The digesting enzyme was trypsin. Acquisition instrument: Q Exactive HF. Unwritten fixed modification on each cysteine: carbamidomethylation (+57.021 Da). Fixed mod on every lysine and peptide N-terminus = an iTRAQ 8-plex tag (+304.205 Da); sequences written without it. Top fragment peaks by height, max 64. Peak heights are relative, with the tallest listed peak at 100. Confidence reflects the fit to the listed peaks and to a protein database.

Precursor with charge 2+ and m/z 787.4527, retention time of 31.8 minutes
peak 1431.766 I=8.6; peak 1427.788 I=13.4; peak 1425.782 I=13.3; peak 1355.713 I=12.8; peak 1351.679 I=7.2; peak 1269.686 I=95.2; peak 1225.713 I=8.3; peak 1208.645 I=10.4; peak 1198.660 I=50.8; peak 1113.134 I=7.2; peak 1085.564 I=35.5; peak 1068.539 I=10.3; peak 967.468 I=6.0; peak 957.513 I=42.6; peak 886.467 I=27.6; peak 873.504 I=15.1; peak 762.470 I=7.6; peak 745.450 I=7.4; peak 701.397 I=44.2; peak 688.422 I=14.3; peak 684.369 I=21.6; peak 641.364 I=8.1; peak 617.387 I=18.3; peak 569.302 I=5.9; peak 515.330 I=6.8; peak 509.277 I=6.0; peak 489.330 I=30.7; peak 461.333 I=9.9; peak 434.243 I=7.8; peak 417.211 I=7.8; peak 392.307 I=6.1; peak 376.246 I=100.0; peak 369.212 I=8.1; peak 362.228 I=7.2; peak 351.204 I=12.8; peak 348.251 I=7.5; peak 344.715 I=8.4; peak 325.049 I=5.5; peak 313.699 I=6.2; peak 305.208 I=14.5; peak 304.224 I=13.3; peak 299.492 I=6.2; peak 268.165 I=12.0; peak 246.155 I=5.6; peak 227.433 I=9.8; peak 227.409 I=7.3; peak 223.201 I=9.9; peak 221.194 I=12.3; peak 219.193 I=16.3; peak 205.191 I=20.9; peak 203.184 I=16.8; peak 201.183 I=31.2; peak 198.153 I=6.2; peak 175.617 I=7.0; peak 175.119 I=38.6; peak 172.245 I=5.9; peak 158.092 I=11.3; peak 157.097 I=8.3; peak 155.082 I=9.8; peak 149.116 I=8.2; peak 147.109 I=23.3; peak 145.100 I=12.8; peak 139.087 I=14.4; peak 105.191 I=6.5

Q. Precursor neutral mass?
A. Result 1572.891 Da; calc: (m/z − 1.00728) × 2.

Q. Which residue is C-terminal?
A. Arginine (R)

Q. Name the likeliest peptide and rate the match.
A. {"ALQAGQPGLTSAR": 0.99}

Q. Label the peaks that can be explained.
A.
155.082 → PG internal
158.092 → y1-NH3+
175.119 → y1+
246.155 → y2+
268.165 → PGL internal
348.251 → a1+
351.204 → y7++
369.212 → PGLT internal
376.246 → b1+
417.211 → y4-NH3+
434.243 → y4+
461.333 → a2+
489.330 → b2+
617.387 → b3+
684.369 → y7-NH3+
688.422 → b4+
701.397 → y7+
745.450 → b5+
873.504 → b6+
886.467 → y9+
957.513 → y10+
1068.539 → y11-NH3+
1085.564 → y11+
1198.660 → y12+

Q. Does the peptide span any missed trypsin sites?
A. No missed cleavages.

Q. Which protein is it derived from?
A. 11-beta-hydroxysteroid dehydrogenase type 2 (A0A8C2R7C0), residues 359 to 371; it is shared, with other genes numbering 2.